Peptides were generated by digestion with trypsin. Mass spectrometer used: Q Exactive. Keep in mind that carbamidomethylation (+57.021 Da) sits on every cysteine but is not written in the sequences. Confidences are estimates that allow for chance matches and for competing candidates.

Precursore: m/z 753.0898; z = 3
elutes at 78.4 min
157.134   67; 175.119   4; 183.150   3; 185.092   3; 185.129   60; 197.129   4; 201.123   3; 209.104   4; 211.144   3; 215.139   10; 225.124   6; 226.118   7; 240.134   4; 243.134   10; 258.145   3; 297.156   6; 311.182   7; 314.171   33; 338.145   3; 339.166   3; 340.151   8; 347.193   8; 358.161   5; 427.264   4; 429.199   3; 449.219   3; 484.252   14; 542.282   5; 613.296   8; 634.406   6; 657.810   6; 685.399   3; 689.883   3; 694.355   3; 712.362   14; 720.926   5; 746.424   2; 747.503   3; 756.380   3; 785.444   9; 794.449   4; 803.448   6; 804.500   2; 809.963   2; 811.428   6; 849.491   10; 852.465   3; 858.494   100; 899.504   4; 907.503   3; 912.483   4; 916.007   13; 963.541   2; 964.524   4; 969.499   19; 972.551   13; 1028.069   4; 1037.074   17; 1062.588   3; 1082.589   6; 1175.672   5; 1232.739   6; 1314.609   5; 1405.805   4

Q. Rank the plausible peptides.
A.
* ALELDPGRPLLLGTVVEHAEK, 0.99

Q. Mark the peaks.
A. [(858.494, "y16^2+"), (157.134, "a2"), (185.129, "b2"), (314.171, "b3"), (969.499, "y9"), (1037.074, "y19^2+"), (712.362, "y6"), (484.252, "y4"), (972.551, "y18^2+"), (916.007, "y17^2+"), (849.491, "y16-H2O^2+"), (215.139, "internal LE-CO"), (243.134, "internal LE"), (613.296, "y5"), (340.151, "internal ELD-H2O"), (347.193, "y3"), (311.182, "internal PGR"), (811.428, "y7"), (634.406, "internal PGRPLL"), (225.124, "internal LE-H2O"), (1082.589, "y10"), (542.282, "b5"), (1175.672, "b11"), (358.161, "internal ELD"), (1028.069, "y19-H2O^2+"), (912.483, "y8"), (209.104, "internal HA"), (1405.805, "y13"), (852.465, "b8"), (201.123, "internal TV"), (907.503, "y17-NH3^2+"), (1062.588, "b10"), (338.145, "internal EHA"), (694.355, "y6-H2O"), (211.144, "internal PL"), (183.150, "internal PL-CO"), (258.145, "y2-H2O"), (963.541, "y18-H2O^2+"), (809.963, "y15^2+")]